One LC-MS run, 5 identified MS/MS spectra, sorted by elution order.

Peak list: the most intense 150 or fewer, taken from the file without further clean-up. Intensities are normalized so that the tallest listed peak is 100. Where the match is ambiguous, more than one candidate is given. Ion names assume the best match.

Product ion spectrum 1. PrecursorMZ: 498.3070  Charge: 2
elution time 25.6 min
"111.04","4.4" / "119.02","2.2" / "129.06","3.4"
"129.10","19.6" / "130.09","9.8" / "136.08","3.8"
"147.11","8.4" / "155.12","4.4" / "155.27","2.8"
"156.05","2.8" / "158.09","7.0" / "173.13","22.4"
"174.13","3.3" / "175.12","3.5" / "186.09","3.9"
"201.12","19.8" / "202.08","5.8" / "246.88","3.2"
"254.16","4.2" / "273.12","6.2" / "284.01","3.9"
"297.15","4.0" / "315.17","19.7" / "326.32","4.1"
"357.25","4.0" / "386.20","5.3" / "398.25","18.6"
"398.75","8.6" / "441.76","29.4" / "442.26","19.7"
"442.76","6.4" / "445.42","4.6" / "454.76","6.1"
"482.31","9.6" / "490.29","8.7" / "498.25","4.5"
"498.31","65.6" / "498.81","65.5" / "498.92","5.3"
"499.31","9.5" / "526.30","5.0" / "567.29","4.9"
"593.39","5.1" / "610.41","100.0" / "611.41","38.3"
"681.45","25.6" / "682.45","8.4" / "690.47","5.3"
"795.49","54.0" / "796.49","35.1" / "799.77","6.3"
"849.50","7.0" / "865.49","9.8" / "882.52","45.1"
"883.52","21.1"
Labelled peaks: 147.11 -> y1 | 357.25 -> y3 | 610.41 -> y5 | 681.45 -> y6 | 795.49 -> y7 | 398.25 -> y7 2+ | 882.52 -> y8 | 441.76 -> y8 2+ | 201.12 -> b2 | 315.17 -> b3 | 386.20 -> b4 | 849.50 -> b8 | 129.10 -> y1-H2O | 130.09 -> y1-NH3 | 865.49 -> y8-NH3 | 297.15 -> b3-H2O | 173.13 -> a2 | 498.31 -> prec 2+ | 158.09 -> internal-NA-CO | 186.09 -> internal-NA | 202.08 -> internal-SN | 254.16 -> internal-PR | 273.12 -> internal-SNA | 174.13 -> a2 M+1 | 398.75 -> y7 2+ M+1 | 442.26 -> y8 2+ M+1 | 442.76 -> y8 2+ M+2 | 498.81 -> prec 2+ M+1 | 499.31 -> prec 2+ M+2 | 611.41 -> y5 M+1 | 682.45 -> y6 M+1 | 796.49 -> y7 M+1 | 883.52 -> y8 M+1
Leading candidate: LSNAPRPLK [99%]
Mass error: +7.1 ppm

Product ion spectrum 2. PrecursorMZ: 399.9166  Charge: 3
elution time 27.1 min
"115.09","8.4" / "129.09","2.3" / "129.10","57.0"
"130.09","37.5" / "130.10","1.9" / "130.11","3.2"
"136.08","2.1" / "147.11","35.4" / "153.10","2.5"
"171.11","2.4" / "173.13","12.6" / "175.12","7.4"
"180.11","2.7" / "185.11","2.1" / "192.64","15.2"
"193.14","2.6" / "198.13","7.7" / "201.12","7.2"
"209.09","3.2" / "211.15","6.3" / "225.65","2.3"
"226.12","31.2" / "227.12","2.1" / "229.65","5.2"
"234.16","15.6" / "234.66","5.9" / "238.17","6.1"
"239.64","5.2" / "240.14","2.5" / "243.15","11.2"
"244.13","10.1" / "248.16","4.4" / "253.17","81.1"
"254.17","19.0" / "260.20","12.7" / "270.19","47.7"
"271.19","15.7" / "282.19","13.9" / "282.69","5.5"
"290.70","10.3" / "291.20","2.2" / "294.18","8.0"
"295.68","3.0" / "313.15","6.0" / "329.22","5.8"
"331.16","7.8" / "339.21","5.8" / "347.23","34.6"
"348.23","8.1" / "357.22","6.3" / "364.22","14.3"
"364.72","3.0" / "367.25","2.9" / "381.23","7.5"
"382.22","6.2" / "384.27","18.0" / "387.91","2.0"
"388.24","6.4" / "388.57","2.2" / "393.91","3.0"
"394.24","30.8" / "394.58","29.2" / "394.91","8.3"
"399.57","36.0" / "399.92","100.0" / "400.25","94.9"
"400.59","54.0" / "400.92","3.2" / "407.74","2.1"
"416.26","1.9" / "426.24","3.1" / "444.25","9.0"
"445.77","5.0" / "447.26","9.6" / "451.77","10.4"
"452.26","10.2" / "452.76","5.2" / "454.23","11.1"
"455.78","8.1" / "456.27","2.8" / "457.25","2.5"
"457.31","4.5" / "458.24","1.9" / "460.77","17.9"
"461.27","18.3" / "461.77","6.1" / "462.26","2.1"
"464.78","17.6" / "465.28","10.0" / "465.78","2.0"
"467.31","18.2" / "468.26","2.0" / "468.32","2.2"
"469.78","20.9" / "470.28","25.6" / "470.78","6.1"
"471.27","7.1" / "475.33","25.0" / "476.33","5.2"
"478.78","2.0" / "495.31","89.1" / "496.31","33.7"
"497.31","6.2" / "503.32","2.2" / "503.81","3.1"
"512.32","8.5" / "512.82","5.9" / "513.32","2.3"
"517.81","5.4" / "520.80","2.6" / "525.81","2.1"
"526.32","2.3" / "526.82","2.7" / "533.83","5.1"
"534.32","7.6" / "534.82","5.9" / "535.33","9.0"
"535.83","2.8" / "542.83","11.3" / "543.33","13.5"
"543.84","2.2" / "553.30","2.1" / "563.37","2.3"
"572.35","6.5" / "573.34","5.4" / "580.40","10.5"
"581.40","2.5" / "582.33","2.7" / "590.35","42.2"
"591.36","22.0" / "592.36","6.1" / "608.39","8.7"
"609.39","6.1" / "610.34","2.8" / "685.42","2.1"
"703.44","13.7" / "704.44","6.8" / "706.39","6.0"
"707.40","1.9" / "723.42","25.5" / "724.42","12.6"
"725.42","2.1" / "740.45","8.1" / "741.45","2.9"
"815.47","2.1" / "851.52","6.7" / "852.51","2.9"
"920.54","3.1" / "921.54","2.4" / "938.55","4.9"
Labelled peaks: 147.11 -> y1 | 260.20 -> y2 | 347.23 -> y3 | 475.33 -> y4 | 238.17 -> y4 2+ | 590.35 -> y5 | 295.68 -> y5 2+ | 703.44 -> y6 | 416.26 -> y7 2+ | 464.78 -> y8 2+ | 542.83 -> y9 2+ | 270.19 -> b2 | 367.25 -> b3 | 495.31 -> b4 | 248.16 -> b4 2+ | 608.39 -> b5 | 723.42 -> b6 | 851.52 -> b7 | 938.55 -> b8 | 469.78 -> b8 2+ | 526.32 -> b9 2+ | 129.10 -> y1-H2O | 130.09 -> y1-NH3 | 329.22 -> y3-H2O | 457.31 -> y4-H2O | 229.65 -> y4-NH3 2+ | 572.35 -> y5-H2O | 407.74 -> y7-NH3 2+ | 455.78 -> y8-H2O 2+ | 533.83 -> y9-H2O 2+ | 534.32 -> y9-NH3 2+ | 253.17 -> b2-NH3 | 175.12 -> b3-H2O 2+ | 239.64 -> b4-NH3 2+ | 706.39 -> b6-NH3 | 920.54 -> b8-H2O | 460.77 -> b8-H2O 2+ | 467.31 -> a4 | 580.40 -> a5 | 394.24 -> prec-NH3 3+ | 399.92 -> prec 3+ | 173.13 -> internal-SI-CO | 198.13 -> internal-PQ-CO | 201.12 -> internal-SI | 226.12 -> internal-PQ | 244.13 -> internal-DK | 313.15 -> internal-DKS-H2O | 331.16 -> internal-DKS | 339.21 -> internal-PQI | 357.22 -> internal-IDK | 382.22 -> internal-RPQ | 444.25 -> internal-IDKS | 454.23 -> internal-PQID | 582.33 -> internal-PQIDK | 130.11 -> y1-H2O M+1 | 227.12 -> internal-PQ M+1 | 240.14 -> b4-NH3 2+ M+1 | 348.23 -> y3 M+1 | 394.58 -> prec-NH3 3+ M+1 | 394.91 -> prec-NH3 3+ M+2 | 400.25 -> prec 3+ M+1 | 400.59 -> prec 3+ M+2 | 400.92 -> prec 3+ M+3 | 461.27 -> b8-H2O 2+ M+1 | 461.77 -> b8-H2O 2+ M+2 | 465.28 -> y8 2+ M+1 | 465.78 -> y8 2+ M+2 | 476.33 -> y4 M+1 | 496.31 -> b4 M+1 | 497.31 -> b4 M+2 | 526.82 -> b9 2+ M+1 | 534.82 -> y9-NH3 2+ M+1 | 543.33 -> y9 2+ M+1 | 543.84 -> y9 2+ M+2 | 581.40 -> a5 M+1 | 591.36 -> y5 M+1 | 592.36 -> y5 M+2 | 609.39 -> b5 M+1 | 704.44 -> y6 M+1 | 707.40 -> b6-NH3 M+1 | 724.42 -> b6 M+1 | 725.42 -> b6 M+2 | 921.54 -> b8-H2O M+1
Leading candidate: LRPQIDKSIK [99%]
Mass error: +3.2 ppm

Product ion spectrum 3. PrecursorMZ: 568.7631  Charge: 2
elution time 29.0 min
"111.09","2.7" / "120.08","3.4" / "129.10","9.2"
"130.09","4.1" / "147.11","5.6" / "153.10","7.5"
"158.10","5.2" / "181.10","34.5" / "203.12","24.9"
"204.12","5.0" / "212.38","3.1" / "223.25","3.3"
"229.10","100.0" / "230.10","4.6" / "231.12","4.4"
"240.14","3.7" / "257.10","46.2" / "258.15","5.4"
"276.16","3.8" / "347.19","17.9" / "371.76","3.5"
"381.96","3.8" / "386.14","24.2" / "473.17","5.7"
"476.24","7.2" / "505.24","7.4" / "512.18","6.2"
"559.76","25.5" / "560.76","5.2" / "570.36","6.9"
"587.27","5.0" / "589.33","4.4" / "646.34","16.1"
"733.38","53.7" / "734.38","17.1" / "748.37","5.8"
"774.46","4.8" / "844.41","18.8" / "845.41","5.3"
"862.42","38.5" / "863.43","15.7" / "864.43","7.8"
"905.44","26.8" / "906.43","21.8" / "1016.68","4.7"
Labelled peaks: 147.11 -> y1 | 276.16 -> y2 | 347.19 -> y3 | 476.24 -> y4 | 646.34 -> y6 | 733.38 -> y7 | 862.42 -> y8 | 129.10 -> y1-H2O | 130.09 -> y1-NH3 | 258.15 -> y2-H2O | 844.41 -> y8-H2O | 257.10 -> b2-H2O | 386.14 -> b3-H2O | 473.17 -> b4-H2O | 559.76 -> prec-H2O 2+ | 734.38 -> y7 M+1 | 845.41 -> y8-H2O M+1 | 863.43 -> y8 M+1 | 864.43 -> y8 M+2
Leading candidate: [+42.0106]-TMESGLEAEK [99%]
Mass error: +4.3 ppm

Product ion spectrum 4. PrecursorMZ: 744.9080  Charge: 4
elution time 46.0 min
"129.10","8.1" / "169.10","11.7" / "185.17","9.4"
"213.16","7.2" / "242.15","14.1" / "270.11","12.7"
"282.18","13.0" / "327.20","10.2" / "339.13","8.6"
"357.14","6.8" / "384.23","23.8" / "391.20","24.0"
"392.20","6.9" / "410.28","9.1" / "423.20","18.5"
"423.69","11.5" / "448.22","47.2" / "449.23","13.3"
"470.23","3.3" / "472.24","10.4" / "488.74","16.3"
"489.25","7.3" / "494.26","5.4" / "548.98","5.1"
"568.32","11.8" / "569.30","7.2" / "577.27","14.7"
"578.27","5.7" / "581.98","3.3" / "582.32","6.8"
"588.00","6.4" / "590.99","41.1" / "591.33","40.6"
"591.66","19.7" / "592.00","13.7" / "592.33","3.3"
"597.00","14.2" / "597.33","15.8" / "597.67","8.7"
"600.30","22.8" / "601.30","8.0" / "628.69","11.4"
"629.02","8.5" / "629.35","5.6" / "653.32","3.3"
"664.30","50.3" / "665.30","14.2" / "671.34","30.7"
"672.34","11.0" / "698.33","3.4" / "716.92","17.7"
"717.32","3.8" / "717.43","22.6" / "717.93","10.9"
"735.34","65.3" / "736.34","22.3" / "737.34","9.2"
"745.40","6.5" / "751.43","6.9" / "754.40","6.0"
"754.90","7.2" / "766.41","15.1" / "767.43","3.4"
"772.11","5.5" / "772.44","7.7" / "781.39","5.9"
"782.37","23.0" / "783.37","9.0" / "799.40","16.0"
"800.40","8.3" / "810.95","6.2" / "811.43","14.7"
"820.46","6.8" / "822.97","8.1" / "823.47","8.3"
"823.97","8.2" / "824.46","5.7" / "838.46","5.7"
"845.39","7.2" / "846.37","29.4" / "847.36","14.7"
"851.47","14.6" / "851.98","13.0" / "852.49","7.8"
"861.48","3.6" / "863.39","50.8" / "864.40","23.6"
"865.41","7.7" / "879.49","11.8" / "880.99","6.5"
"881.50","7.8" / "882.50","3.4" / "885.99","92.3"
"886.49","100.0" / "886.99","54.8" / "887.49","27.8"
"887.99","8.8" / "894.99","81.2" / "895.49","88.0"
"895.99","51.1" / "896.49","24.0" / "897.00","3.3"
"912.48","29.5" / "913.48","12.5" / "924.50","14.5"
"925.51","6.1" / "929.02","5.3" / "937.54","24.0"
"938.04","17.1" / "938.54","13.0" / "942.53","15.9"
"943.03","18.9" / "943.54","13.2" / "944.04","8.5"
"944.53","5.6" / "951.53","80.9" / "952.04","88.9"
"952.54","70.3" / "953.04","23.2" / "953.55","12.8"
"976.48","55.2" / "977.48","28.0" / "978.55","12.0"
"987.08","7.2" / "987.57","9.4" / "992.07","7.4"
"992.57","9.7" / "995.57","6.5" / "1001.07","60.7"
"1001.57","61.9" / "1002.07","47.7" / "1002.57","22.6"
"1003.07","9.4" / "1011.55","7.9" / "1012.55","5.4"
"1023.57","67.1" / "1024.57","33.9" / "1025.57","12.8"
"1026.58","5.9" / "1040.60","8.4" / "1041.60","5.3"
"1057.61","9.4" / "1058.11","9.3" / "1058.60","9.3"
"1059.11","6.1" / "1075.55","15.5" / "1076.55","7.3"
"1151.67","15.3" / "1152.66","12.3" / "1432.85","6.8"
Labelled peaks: 391.20 -> y3 | 448.22 -> y4 | 577.27 -> y5 | 664.30 -> y6 | 735.34 -> y7 | 863.39 -> y8 | 976.48 -> y9 | 488.74 -> y9 2+ | 1075.55 -> y10 | 472.24 -> b4 | 569.30 -> b5 | 698.33 -> b6 | 811.43 -> b7 | 924.50 -> b8 | 1023.57 -> b9 | 1151.67 -> b10 | 1432.85 -> b13 | 716.92 -> b13 2+ | 822.97 -> b15 2+ | 548.98 -> b15 3+ | 851.47 -> b16 2+ | 894.99 -> b17 2+ | 597.00 -> b17 3+ | 951.53 -> b18 2+ | 1001.07 -> b19 2+ | 1057.61 -> b20 2+ | 129.10 -> y1-H2O | 327.20 -> y3-CH4SO | 384.23 -> y4-CH4SO | 600.30 -> y6-CH4SO | 671.34 -> y7-CH4SO | 717.32 -> y7-H2O | 799.40 -> y8-CH4SO | 845.39 -> y8-H2O | 846.37 -> y8-NH3 | 423.20 -> y8-H2O 2+ | 912.48 -> y9-CH4SO | 1011.55 -> y10-CH4SO | 885.99 -> b17-H2O 2+ | 942.53 -> b18-H2O 2+ | 992.07 -> b19-H2O 2+ | 995.57 -> a9 | 169.10 -> internal-PA | 185.17 -> internal-LV-CO | 213.16 -> internal-LV | 242.15 -> internal-IQ | 270.11 -> internal-PDG | 282.18 -> internal-PAL | 357.14 -> internal-PDGS | 410.28 -> internal-KPAL | 470.23 -> internal-PDGSL | 494.26 -> internal-PALPD | 392.20 -> y3 M+1 | 449.23 -> y4 M+1 | 489.25 -> y9 2+ M+1 | 578.27 -> y5 M+1 | 597.33 -> b17 3+ M+1 | 597.67 -> b17 3+ M+2 | 601.30 -> y6-CH4SO M+1 | 665.30 -> y6 M+1 | 672.34 -> y7-CH4SO M+1 | 717.43 -> b13 2+ M+1 | 717.93 -> b13 2+ M+2 | 736.34 -> y7 M+1 | 737.34 -> y7 M+2 | 800.40 -> y8-CH4SO M+1 | 823.47 -> b15 2+ M+1 | 823.97 -> b15 2+ M+2 | 851.98 -> b16 2+ M+1 | 852.49 -> b16 2+ M+2 | 864.40 -> y8 M+1 | 865.41 -> y8 M+2 | 886.49 -> b17-H2O 2+ M+1 | 886.99 -> b17-H2O 2+ M+2 | 887.49 -> b17-H2O 2+ M+3 | 895.49 -> b17 2+ M+1 | 895.99 -> b17 2+ M+2 | 896.49 -> b17 2+ M+3 | 913.48 -> y9-CH4SO M+1 | 925.51 -> b8 M+1 | 943.03 -> b18-H2O 2+ M+1 | 952.04 -> b18 2+ M+1 | 952.54 -> b18 2+ M+2 | 953.04 -> b18 2+ M+3 | 977.48 -> y9 M+1 | 992.57 -> b19-H2O 2+ M+1 | 1001.57 -> b19 2+ M+1 | 1002.07 -> b19 2+ M+2 | 1002.57 -> b19 2+ M+3 | 1012.55 -> y10-CH4SO M+1 | 1024.57 -> b9 M+1 | 1025.57 -> b9 M+2 | 1058.11 -> b20 2+ M+1 | 1076.55 -> y10 M+1
Leading candidate: MPSRPELLVKPALPDGSLVIQASEGPM[+15.9949]K [99%]
Mass error: +6.9 ppm

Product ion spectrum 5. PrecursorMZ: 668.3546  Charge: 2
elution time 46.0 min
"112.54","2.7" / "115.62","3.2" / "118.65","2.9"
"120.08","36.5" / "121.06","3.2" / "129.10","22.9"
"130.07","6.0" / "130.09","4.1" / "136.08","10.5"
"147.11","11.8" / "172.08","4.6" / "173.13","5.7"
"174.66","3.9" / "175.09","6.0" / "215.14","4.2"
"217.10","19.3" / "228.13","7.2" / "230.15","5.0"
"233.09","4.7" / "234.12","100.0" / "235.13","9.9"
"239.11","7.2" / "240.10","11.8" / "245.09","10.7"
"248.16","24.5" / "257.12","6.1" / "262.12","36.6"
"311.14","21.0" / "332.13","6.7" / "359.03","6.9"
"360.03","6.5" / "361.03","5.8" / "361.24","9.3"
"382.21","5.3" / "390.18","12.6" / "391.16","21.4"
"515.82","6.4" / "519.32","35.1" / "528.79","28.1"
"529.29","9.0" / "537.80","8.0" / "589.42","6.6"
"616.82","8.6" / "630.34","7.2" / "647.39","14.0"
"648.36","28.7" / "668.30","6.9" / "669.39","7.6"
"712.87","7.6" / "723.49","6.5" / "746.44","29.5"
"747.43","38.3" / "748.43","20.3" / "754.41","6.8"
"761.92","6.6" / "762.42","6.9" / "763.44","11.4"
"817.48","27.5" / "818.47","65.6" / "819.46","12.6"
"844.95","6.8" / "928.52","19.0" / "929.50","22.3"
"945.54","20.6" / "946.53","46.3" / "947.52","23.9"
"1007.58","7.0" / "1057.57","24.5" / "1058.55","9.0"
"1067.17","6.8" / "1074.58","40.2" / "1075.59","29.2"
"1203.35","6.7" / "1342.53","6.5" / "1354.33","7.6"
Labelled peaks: 147.11 -> y1 | 248.16 -> y2 | 361.24 -> y3 | 519.32 -> y5 | 648.36 -> y6 | 747.43 -> y7 | 818.47 -> y8 | 946.53 -> y9 | 1074.58 -> y10 | 537.80 -> y10 2+ | 262.12 -> b2 | 390.18 -> b3 | 129.10 -> y1-H2O | 130.09 -> y1-NH3 | 230.15 -> y2-H2O | 630.34 -> y6-H2O | 928.52 -> y9-H2O | 929.50 -> y9-NH3 | 1057.57 -> y10-NH3 | 528.79 -> y10-H2O 2+ | 245.09 -> b2-NH3 | 234.12 -> a2 | 215.14 -> internal-LT | 257.12 -> internal-QQ | 120.08 -> Imm-F | 235.13 -> a2 M+1 | 529.29 -> y10-H2O 2+ M+1 | 748.43 -> y7 M+1 | 1075.59 -> y10 M+1
Leading candidate: NFQQAVQ[+0.9840]SALTK [90%]; else NFQQ[+0.9840]AVQSALTK [5%]
The peaks do not settle the modification site.
Mass error: +8.7 ppm

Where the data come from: The sample was taken from Homo sapiens. Enzyme used for proteolysis: trypsin. The fragments were produced by HCD.